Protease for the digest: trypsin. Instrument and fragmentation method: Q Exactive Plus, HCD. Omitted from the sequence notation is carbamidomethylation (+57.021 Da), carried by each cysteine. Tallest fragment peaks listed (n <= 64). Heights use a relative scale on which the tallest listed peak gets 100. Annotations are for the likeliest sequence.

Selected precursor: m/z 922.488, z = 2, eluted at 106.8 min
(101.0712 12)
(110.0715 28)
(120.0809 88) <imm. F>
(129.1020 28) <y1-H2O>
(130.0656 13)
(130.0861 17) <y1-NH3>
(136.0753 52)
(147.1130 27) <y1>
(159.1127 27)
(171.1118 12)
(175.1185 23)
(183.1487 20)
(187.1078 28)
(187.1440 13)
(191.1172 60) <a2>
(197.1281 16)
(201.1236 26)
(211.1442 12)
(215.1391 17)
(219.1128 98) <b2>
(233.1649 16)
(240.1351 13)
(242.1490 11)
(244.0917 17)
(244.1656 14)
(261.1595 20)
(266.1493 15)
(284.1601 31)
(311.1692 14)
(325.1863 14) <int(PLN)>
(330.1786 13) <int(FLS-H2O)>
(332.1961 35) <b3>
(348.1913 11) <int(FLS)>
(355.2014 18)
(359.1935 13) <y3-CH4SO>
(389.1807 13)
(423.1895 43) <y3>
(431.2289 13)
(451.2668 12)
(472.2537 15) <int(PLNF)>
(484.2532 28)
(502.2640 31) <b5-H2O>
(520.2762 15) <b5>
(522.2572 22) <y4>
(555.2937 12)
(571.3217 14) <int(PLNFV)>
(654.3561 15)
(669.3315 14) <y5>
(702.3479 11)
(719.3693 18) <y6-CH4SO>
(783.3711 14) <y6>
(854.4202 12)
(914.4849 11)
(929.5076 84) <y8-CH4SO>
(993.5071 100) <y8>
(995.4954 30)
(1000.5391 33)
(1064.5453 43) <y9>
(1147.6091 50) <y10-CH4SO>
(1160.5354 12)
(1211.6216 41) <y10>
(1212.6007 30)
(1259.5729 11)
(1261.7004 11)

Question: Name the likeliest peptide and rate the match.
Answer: AFLSTLFAPLNFVM(ox)EK
Est. probability: 99%